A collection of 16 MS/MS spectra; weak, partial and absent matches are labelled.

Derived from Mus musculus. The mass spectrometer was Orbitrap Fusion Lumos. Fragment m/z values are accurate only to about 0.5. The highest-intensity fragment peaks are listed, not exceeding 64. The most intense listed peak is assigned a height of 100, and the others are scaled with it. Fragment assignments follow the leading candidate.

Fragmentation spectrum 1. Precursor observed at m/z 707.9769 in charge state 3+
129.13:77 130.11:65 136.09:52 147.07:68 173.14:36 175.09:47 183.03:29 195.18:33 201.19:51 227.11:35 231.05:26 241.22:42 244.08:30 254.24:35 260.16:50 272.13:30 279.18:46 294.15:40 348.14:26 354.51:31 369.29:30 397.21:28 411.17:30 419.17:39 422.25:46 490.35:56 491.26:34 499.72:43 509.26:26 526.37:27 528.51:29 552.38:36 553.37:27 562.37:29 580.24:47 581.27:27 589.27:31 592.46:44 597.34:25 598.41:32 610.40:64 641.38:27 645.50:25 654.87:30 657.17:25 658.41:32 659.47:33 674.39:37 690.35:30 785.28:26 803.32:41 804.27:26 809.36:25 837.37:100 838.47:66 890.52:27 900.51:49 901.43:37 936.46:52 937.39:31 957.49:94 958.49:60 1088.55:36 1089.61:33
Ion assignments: 147.07 -> y1 +K; 260.16 -> y2 +L; 490.35 -> y4 +TE; 528.51 -> y9++; 294.15 -> b3 +GHV; 422.25 -> b4 +Q; 509.26 -> b5 +S; 580.24 -> b6 +A; 837.37 -> b8 +QE; 419.17 -> b8++; 936.46 -> b9 +V; 129.13 -> y1-H2O; 803.32 -> y7-H3PO4; 690.35 -> b7-H2O; 809.36 -> a8; 195.18 -> b2 or y3++; 804.27 -> y7-H3PO4 M+1; 838.47 -> b8 M+1; 937.39 -> b9 M+1
Peptide call: GHVQSAQEVMGPES(+79.97)DTELK
Assignment confidence: more likely than not
Close rivals: GHVQSAQEVMGPESDT(+79.97)ELK (less likely)

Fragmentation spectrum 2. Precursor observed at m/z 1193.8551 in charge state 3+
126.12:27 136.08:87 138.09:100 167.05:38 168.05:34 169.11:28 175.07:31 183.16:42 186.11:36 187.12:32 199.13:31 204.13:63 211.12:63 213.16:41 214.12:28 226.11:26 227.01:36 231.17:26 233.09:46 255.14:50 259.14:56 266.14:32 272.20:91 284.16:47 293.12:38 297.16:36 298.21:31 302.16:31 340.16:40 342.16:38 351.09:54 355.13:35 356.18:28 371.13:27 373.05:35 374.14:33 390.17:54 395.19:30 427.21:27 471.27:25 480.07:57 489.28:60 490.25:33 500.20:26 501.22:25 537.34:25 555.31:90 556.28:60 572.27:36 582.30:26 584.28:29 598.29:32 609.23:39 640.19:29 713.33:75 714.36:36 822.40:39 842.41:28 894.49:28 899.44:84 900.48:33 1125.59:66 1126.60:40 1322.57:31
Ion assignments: nothing assigned
Peptide call: unknown

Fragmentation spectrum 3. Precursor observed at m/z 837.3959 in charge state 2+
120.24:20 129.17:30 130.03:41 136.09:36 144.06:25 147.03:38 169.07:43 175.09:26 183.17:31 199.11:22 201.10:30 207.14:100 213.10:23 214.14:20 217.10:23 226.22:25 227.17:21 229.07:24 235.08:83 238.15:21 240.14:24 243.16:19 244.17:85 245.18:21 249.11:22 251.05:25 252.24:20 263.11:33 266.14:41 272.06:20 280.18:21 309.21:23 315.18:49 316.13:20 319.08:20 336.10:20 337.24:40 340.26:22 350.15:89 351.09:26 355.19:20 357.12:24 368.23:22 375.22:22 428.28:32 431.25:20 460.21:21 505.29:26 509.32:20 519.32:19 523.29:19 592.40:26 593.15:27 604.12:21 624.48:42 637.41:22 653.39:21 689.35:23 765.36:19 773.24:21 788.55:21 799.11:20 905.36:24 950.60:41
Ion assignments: 147.03 -> y1 +K; 244.17 -> y2 +P; 315.18 -> y3 +A; 428.28 -> y4 +I; 624.48 -> y6 +PV; 235.08 -> b2 +SF; 350.15 -> b3 +D; 129.17 -> y1-H2O; 130.03 -> y1-NH3; 226.22 -> y2-H2O; 509.32 -> y5-H2O; 950.60 -> y10-H3PO4; 217.10 -> b2-H2O; 207.14 -> a2; 788.55 -> precursor-H3PO4++; 351.09 -> b3 M+1
Peptide call: SFDFEGSLS(+79.97)PVIAPK
Assignment confidence: highly likely
Close rivals: SFDFEGS(+79.97)LSPVIAPK (less likely)

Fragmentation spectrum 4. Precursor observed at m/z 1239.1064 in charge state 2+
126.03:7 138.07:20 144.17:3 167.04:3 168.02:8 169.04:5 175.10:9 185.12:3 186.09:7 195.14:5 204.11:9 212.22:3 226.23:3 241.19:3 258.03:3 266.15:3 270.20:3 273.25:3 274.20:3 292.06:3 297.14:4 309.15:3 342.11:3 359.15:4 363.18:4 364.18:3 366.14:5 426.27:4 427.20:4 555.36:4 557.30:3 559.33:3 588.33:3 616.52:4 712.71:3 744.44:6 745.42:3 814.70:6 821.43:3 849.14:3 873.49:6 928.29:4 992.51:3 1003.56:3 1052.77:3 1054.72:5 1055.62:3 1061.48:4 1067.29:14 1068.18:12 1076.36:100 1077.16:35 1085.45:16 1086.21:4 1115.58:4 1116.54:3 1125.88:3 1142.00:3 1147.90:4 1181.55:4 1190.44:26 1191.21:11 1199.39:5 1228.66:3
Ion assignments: 175.10 -> y1 +R; 359.15 -> y3 +AL; 559.33 -> y5 +SI; 616.52 -> y6 +G; 744.44 -> y7 +Q; 873.49 -> y8 +E; 1115.58 -> y10 +LE; 1228.66 -> y11 +L; 270.20 -> y2-H2O; 1076.36 -> y20-H3PO4++ or y19++; 1190.44 -> precursor-H3PO4++; 745.42 -> y7 M+1; 1116.54 -> y10 M+1
Peptide call: LDPAQSAS(+79.97)RENLLEEQGSIALR
Assignment confidence: about even
Close rivals: LDPAQS(+79.97)ASRENLLEEQGSIALR (about even)

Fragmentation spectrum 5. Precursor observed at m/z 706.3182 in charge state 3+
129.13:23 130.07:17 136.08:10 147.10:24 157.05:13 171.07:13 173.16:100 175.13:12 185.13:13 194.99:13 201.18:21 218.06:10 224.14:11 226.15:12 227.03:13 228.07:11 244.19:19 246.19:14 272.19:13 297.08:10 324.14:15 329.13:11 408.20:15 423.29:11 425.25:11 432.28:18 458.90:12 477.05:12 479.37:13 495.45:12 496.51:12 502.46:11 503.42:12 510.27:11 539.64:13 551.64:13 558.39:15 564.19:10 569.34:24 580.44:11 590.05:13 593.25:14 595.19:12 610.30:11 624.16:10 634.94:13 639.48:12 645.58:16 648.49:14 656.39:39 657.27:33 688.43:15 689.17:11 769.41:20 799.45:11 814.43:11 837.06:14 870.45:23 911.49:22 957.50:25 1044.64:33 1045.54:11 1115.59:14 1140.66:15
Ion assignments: 147.10 -> y1 +K; 246.19 -> y2 +V; 432.28 -> y4 +GE; 569.34 -> y5 +H; 656.39 -> y6 +S; 769.41 -> y7 +L; 870.45 -> y8 +T; 957.50 -> y9 +S; 479.37 -> y9++; 1044.64 -> y10 +S; 1115.59 -> y11 +A; 558.39 -> y11++; 645.58 -> y13++ +SS; 689.17 -> y14++ +S; 201.18 -> b2 +SI; 329.13 -> b3 +Q; 129.13 -> y1-H2O; 173.16 -> a2; 1045.54 -> y10 M+1
Peptide call: SIQGSS(+79.97)TSSSASSTLSHGEVK
Assignment confidence: about even
Close rivals: SIQGSST(+79.97)SSSASSTLSHGEVK (less likely); SIQGS(+79.97)STSSSASSTLSHGEVK (less likely); SIQGSSTS(+79.97)SSASSTLSHGEVK (less likely)

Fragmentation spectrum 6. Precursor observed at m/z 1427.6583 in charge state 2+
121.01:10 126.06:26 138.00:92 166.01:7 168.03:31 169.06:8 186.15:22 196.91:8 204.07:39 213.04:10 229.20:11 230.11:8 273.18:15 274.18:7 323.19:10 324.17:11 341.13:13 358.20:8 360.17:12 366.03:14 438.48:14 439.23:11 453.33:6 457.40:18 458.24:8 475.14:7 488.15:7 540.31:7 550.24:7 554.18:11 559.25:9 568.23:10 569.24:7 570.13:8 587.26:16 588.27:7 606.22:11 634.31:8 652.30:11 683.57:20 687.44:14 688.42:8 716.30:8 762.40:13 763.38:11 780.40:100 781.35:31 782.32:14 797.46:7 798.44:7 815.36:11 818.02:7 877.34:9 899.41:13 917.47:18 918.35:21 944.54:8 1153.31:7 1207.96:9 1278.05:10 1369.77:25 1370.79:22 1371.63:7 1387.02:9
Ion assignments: nothing assigned
Peptide call: no confident match

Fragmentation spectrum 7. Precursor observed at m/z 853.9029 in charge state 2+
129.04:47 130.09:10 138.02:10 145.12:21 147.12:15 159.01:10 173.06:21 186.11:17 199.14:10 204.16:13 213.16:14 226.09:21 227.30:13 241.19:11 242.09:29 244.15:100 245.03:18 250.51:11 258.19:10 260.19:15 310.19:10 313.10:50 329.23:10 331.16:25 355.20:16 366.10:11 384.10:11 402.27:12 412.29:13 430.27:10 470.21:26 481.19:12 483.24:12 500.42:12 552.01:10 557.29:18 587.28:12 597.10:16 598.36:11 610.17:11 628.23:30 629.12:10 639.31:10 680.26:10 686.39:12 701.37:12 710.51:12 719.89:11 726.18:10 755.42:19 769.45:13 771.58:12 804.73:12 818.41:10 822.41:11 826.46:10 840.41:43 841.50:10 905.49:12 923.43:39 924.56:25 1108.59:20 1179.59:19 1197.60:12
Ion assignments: 147.12 -> y1 +K; 244.15 -> y2 +P; 470.21 -> y4 +PE; 557.29 -> y5 +S; 628.23 -> y6 +A; 840.41 -> y8 +PD; 639.31 -> y12++; 173.06 -> b2 +TA; 260.19 -> b3 +S; 331.16 -> b4 +A; 430.27 -> b5 +V; 686.39 -> b8 +AGK; 129.04 -> y1-H2O; 226.09 -> y2-H2O; 355.20 -> y3-H2O; 822.41 -> y8-H2O; 923.43 -> y9-H3PO4; 1108.59 -> y11-H3PO4; 1179.59 -> y12-H3PO4; 242.09 -> b3-H2O; 313.10 -> b4-H2O; 412.29 -> b5-H2O; 483.24 -> b6-H2O; 769.45 -> b9-H3PO4; 145.12 -> a2; 402.27 -> a5; 629.12 -> y6 M+1; 841.50 -> y8 M+1; 924.56 -> y9-H3PO4 M+1
Peptide call: TASAVAGKT(+79.97)PDASPEPK
Assignment confidence: almost certain
Close rivals: n/a

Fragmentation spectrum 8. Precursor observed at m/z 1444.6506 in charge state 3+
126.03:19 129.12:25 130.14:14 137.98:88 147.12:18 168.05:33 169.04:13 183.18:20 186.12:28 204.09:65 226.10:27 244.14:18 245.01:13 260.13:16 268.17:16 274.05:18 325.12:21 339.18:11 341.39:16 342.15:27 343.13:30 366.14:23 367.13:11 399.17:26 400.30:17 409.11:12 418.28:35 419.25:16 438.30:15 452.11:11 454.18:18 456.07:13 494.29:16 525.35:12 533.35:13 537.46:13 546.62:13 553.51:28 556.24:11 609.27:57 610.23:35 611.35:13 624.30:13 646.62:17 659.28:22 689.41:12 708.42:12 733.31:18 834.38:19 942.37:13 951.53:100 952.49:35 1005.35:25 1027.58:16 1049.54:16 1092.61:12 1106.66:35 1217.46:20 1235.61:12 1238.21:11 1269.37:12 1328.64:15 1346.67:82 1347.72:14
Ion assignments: nothing assigned
Peptide call: none found

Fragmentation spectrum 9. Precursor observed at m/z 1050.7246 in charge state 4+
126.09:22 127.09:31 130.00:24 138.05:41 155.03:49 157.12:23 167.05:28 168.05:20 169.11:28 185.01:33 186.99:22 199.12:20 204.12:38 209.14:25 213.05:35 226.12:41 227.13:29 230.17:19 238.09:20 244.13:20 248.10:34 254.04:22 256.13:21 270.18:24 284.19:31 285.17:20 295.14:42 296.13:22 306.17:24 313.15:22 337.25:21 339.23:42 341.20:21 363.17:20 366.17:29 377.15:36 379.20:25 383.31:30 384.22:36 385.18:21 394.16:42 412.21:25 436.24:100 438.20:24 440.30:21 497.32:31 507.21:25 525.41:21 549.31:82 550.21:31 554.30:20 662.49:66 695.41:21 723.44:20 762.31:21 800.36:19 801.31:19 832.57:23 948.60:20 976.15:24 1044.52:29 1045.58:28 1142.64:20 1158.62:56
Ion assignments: nothing assigned
Peptide call: no confident match

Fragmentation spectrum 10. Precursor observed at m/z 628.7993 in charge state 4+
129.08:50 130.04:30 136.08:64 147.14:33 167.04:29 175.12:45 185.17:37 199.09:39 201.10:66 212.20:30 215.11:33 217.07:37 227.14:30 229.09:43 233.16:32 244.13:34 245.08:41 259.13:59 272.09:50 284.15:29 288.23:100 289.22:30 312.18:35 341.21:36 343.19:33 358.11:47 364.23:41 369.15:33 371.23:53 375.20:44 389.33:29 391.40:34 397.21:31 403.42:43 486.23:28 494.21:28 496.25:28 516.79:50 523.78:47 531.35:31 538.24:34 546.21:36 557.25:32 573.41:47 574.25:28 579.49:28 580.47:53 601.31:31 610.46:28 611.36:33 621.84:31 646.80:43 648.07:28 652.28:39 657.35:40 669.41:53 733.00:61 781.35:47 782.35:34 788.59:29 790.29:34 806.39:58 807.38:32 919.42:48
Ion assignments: 175.12 -> y1 +R; 288.23 -> y2 +L; 669.41 -> y5 +HED; 806.39 -> y6 +H; 646.80 -> y10++; 733.00 -> y12++ +GD; 364.23 -> b3 +VPS(+79.97); 790.29 -> b7; 788.59 -> b14-H2O++ or y13-H2O++; 807.38 -> y6 M+1
Peptide call: VPS(+79.97)PLTDEEGDFILIHHEDLR
Assignment confidence: about even
Close rivals: VPSPLT(+79.97)DEEGDFILIHHEDLR (about even)

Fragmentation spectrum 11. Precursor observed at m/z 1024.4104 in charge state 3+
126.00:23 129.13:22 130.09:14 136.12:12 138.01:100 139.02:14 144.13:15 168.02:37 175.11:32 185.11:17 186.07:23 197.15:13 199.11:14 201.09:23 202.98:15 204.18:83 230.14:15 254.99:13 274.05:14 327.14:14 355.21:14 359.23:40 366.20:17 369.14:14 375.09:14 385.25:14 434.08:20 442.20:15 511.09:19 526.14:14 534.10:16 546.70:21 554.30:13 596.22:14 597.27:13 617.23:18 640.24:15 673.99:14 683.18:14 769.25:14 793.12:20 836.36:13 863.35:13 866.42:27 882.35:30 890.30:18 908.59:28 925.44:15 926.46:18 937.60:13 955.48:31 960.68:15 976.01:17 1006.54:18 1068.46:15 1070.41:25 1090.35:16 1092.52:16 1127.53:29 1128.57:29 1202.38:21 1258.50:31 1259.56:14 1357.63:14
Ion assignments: nothing assigned
Peptide call: none found

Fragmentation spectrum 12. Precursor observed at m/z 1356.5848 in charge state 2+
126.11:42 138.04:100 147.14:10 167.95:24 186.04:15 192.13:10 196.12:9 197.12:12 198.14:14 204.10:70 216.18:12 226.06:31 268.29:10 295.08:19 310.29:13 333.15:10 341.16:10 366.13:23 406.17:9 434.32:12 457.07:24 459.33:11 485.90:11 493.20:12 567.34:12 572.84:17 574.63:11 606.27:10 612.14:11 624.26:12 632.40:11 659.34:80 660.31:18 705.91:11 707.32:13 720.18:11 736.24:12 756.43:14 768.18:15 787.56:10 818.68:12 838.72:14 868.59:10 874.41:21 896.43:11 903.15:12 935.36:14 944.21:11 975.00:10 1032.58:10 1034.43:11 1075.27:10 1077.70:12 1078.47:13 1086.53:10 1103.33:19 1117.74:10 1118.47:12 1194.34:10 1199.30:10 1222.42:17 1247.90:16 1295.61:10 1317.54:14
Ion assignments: nothing assigned
Peptide call: no reliable match

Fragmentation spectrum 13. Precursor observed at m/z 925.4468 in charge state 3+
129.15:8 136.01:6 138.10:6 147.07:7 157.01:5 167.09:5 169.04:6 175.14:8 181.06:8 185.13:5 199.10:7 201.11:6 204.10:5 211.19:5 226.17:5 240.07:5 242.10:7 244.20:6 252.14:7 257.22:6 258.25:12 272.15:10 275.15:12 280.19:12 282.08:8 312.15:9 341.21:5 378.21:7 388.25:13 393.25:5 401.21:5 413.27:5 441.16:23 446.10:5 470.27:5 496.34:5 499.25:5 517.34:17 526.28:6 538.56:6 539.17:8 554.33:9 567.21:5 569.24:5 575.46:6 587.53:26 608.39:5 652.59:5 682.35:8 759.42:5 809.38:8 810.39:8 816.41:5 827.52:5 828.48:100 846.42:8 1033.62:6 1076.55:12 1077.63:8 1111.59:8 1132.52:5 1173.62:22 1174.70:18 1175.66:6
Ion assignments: nothing assigned
Peptide call: not identified

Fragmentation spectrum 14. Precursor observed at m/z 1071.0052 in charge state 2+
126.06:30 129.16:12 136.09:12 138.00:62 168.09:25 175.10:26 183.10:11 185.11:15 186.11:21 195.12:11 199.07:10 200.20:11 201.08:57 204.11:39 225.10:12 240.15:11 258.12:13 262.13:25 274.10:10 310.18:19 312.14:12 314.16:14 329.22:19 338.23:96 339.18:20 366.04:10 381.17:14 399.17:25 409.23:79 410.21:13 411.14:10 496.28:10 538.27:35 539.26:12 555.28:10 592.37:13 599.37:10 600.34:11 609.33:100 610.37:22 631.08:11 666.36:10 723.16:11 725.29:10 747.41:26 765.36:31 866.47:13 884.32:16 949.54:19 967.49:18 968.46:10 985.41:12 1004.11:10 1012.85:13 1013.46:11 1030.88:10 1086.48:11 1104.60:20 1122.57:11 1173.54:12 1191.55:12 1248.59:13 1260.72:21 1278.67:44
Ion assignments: 175.10 -> y1 +R; 262.13 -> y2 +S; 399.17 -> y3 +H; 609.33 -> y5 +PL; 884.32 -> y8 +TSS; 985.41 -> y9 +T; 1122.57 -> y10 +H; 225.10 -> b2 +(-17.03)-QL; 338.23 -> b3 +L; 409.23 -> b4 +A; 538.27 -> b5 +E; 666.36 -> b6 +Q; 765.36 -> b7 +V; 866.47 -> y8-H2O; 967.49 -> y9-H2O; 1191.55 -> y11-H3PO4; 1278.67 -> y12-H3PO4; 747.41 -> b7-H2O; 310.18 -> a3; 381.17 -> y3-H2O or a4; 410.21 -> b4 M+1; 539.26 -> b5 M+1; 610.37 -> y5 M+1
Peptide call: (-17.03)-QLLAEQVSS(+79.97)HTTSSPLHSR
Assignment confidence: more likely than not
Close rivals: (-17.03)-QLLAEQVS(+79.97)SHTTSSPLHSR (less likely)

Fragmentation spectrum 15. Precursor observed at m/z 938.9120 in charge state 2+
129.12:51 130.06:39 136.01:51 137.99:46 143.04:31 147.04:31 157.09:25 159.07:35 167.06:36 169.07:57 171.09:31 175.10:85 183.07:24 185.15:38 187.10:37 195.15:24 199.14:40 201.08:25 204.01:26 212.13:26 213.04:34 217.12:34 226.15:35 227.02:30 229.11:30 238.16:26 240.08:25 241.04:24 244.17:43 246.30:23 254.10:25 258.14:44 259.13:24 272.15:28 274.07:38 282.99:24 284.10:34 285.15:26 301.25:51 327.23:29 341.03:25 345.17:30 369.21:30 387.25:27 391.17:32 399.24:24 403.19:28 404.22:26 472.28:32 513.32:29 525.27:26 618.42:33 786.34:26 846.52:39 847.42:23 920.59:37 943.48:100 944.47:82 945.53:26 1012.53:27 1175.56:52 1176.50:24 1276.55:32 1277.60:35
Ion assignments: nothing assigned
Peptide call: no peptide assigned

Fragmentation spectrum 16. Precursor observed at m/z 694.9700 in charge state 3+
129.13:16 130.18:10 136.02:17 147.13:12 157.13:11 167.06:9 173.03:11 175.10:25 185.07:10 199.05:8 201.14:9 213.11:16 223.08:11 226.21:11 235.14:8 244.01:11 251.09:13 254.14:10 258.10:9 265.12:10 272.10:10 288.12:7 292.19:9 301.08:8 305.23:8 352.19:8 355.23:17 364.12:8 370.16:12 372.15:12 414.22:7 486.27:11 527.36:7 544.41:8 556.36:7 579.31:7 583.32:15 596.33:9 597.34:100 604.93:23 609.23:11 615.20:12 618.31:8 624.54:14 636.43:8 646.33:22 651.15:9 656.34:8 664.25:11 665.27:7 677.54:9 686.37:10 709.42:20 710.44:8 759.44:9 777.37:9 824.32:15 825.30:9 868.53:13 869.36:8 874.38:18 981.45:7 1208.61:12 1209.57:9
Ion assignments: 175.10 -> y1 +R; 486.27 -> y4 +HSS; 583.32 -> y5 +P; 292.19 -> y5++; 364.12 -> b3 +EYA; 527.36 -> b4 +Y; 664.25 -> b5 +H; 777.37 -> b6 +I; 874.38 -> b7 +P; 157.13 -> y1-H2O; 709.42 -> y7-H3PO4; 355.23 -> y7-H3PO4++; 824.32 -> y8-H3PO4; 556.36 -> y11-H3PO4++; 265.12 -> a2; 136.02 -> imm. Y; 825.30 -> y8-H3PO4 M+1
Peptide call: EYAYHIPSSLDGS(+79.97)PHSSR
Assignment confidence: almost certain
Close rivals: n/a